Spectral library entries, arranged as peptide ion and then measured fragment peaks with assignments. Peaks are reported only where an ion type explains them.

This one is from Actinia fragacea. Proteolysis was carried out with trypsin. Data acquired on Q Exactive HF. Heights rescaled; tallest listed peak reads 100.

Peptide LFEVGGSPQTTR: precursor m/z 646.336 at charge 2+
<peaks>
101.07   2.9 (immonium Q)
102.06   4.2 (immonium E)
120.08   32.8 (immonium F)
175.12   12.0 (y1)
185.09   2.6 (internal-SP)
201.12   9.8 (internal-EV-CO)
202.08   2.3 (internal-GGS)
211.11   2.8 (internal-EV-H2O)
226.12   2.1 (internal-PQ)
229.12   2.6 (internal-EV)
233.16   66.8 (a2)
261.16   54.7 (b2)
276.17   1.8 (y2)
277.12   16.4 (internal-FE)
343.16   1.9 (internal-EVGG)
362.21   2.9 (a3)
376.19   3.8 (internal-FEV)
377.21   3.3 (y3)
390.20   31.8 (b3)
451.74   1.8 (y9²⁺)
461.28   2.3 (a4)
489.27   1.8 (b4)
585.30   2.8 (b6-H2O)
602.32   25.0 (y5)
689.35   6.9 (y6)
746.38   19.5 (y7)
785.39   2.6 (y8-H2O)
786.37   3.3 (y8-NH3)
803.40   100.0 (y8)
902.47   48.7 (y9)
1013.50   5.4 (y10-H2O)
1031.51   38.9 (y10)
1178.58   2.7 (y11)
</peaks>
Confidence: 0.99